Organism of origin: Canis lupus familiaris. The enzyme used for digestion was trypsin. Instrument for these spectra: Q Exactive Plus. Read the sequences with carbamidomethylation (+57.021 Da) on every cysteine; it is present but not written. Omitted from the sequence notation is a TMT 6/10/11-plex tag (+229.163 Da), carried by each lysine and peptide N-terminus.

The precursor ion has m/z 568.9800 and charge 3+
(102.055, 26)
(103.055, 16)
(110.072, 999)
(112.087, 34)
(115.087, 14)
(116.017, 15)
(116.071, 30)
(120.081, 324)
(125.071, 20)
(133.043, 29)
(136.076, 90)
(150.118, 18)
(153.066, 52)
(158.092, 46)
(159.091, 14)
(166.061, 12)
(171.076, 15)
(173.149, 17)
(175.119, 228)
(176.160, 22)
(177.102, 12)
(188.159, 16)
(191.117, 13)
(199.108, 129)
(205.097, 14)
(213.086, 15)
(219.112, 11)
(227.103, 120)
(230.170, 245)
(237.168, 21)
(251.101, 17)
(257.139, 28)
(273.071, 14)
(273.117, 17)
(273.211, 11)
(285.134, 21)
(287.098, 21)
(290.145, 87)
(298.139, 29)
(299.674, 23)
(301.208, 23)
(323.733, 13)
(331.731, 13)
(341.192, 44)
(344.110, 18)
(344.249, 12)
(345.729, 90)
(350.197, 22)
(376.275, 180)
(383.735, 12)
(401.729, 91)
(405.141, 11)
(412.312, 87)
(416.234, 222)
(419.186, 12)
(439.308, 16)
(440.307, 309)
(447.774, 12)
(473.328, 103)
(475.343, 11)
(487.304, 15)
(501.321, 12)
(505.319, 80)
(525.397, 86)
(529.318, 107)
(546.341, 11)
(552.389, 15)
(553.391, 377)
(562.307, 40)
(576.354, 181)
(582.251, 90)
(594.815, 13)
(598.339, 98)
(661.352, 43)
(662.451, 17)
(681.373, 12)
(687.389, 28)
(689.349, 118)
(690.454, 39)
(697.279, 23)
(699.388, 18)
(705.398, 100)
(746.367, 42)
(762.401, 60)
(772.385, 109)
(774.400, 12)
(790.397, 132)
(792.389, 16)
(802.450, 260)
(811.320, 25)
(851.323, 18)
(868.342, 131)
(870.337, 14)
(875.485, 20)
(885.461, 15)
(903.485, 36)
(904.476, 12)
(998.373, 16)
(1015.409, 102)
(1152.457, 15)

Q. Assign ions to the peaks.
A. immonium E = 102.06; immonium C(cam) = 133.04; intact tag = 230.17; a1 = 273.21; int PEA = 298.14; b1 = 301.21; y1 = 376.28; y5^2 = 401.73; b2 = 416.23; y2-H2O = 487.30; a3 = 501.32; y2 = 505.32; b3 = 529.32; y3 = 576.35; a4 = 661.35; y4-H2O = 687.39; b4 = 689.35; y4 = 705.40; a5 = 762.40; b5-H2O = 772.39; b5 = 790.40; y5 = 802.45; a6 = 875.49; b6 = 903.49

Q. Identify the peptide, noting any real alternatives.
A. ADLCTLPEAEK
Match confidence: 0.99

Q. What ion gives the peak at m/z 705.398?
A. For m/z 705.398, the assignment is y4: the last 4 residues (EAEK), charge 1+.

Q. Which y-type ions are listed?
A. y1, y2, y3, y4 and y5.

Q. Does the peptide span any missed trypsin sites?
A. Missed cleavages: none.

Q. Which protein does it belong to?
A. Albumin (ALB, P49822), residues 535 to 545.